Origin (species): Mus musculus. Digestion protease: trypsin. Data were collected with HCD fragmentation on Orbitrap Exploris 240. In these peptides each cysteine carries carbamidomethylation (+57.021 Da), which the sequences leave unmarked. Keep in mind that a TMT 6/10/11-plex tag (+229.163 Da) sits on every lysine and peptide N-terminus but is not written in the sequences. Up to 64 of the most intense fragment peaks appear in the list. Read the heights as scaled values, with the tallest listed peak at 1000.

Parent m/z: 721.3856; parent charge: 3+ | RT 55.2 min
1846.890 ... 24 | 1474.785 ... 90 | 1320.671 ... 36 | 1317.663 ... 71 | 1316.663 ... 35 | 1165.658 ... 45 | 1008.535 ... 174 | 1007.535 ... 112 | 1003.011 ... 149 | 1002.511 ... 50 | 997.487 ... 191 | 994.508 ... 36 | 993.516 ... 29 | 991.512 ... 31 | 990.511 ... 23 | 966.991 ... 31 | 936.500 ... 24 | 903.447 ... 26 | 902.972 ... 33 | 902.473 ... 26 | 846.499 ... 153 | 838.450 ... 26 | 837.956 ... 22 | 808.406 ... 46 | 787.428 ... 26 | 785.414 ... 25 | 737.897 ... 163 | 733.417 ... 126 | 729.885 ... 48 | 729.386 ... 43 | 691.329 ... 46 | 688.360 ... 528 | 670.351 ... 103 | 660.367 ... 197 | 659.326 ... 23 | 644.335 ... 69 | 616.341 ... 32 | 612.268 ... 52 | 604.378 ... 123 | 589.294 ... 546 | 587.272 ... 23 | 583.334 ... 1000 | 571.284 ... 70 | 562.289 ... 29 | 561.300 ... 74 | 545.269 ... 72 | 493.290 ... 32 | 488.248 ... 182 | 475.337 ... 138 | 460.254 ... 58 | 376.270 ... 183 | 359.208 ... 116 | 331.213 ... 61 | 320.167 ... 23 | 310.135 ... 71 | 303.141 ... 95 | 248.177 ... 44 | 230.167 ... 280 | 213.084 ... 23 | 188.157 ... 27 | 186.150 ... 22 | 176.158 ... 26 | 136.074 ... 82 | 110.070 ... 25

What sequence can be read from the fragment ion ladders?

Precursor m/z = 721.3856, charge = 3+, neutral mass = 2161.135 Da.

The y-ion series, read from the C-terminus, with a start of 19.018 (water plus a proton):
y1 376.270: +357.252 = K(+229.16)
y2 475.337: +99.067 = V
y3 604.378: +129.041 = E
y4 733.417: +129.039 = E
y5 846.499: +113.082 = L/I
y7 1165.658: +319.159 = possibly R + Y
y ion 1474.785: +309.127 = a gap (residues unknown)
Delta mass, final y ion to intact peptide (MH+): 687.36 = a gap (residues unknown)

The b ladder begins at 1.007 (a proton) and is read from the N-terminus:
b1 359.208: +358.201 = E with the terminal +229.16
b2 488.248: +129.040 = E
b3 589.294: +101.046 = T
b4 688.360: +99.066 = V
b5 785.414: +97.054 = P
b7 997.487: +212.073 = possibly D + P

Partial sequence: EETVP<gap 212.073><gap 319.159>LEEVK. I and L are not distinguished.

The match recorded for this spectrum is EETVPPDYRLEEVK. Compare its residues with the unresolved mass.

212.073: PD, 212.080 by calculation
319.159: YR, 319.164 by calculation
The peptide's calculated mass is 2161.167 Da.

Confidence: 99%
Ion assignments:
136.074 → Y immonium
213.084 → int(PD)
230.167 → cleaved tag
310.135 → int(PPD)
320.167 → int(YR)
331.213 → a1
359.208 → b1
376.270 → y1
460.254 → a2
475.337 → y2
488.248 → b2
493.290 → y6-NH3 2+
561.300 → a3
562.289 → int(YRLE)
571.284 → b3-H2O
583.334 → y7 2+
589.294 → b3
604.378 → y3
660.367 → a4
670.351 → b4-H2O
688.360 → b4
729.386 → y10-NH3 2+
729.885 → y10-NH3 2+ isotope
733.417 → y4
737.897 → y10 2+
785.414 → b5
787.428 → y11 2+
837.956 → y12 2+
846.499 → y5
902.473 → y13 2+
902.972 → y13 2+ isotope
997.487 → b7
1165.658 → y7
1474.785 → y10